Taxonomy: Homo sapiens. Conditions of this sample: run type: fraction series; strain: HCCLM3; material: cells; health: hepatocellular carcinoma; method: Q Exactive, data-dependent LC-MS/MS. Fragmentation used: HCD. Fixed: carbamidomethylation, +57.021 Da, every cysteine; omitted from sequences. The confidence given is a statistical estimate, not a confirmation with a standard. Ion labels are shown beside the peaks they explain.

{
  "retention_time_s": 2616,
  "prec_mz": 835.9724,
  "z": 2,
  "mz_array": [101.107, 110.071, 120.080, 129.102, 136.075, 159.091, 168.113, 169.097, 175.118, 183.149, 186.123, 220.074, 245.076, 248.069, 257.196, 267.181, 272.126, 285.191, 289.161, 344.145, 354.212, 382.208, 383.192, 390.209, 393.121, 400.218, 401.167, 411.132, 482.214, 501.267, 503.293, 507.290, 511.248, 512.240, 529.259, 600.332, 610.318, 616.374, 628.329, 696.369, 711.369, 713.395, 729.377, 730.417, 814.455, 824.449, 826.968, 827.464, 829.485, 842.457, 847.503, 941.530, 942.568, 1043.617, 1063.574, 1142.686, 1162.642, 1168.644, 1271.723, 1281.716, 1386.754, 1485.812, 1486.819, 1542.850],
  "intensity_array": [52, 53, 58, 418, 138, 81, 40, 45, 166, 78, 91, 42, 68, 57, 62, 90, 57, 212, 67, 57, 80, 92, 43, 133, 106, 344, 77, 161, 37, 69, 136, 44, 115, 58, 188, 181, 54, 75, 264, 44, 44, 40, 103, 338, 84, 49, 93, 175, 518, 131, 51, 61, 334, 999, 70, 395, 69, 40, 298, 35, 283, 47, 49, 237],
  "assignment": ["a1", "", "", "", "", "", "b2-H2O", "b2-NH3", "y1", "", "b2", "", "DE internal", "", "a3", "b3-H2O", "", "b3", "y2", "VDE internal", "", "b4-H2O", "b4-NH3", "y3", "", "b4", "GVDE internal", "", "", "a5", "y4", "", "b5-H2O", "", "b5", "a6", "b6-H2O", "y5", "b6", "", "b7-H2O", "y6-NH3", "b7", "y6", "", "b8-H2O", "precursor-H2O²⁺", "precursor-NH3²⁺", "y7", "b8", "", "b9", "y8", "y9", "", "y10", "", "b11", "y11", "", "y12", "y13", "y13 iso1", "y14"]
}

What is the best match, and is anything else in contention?
- KGVDEVTIVNILTNR (0.99)

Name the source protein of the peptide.
Annexin A2 (ANXA2, P07355), residues 49 to 63.

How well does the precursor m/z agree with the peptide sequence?
Calculation gives m/z 835.9754, hence an error of -3.6 ppm.

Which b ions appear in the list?
b2, b3, b4, b5, b6, b7, b8, b9 and b11.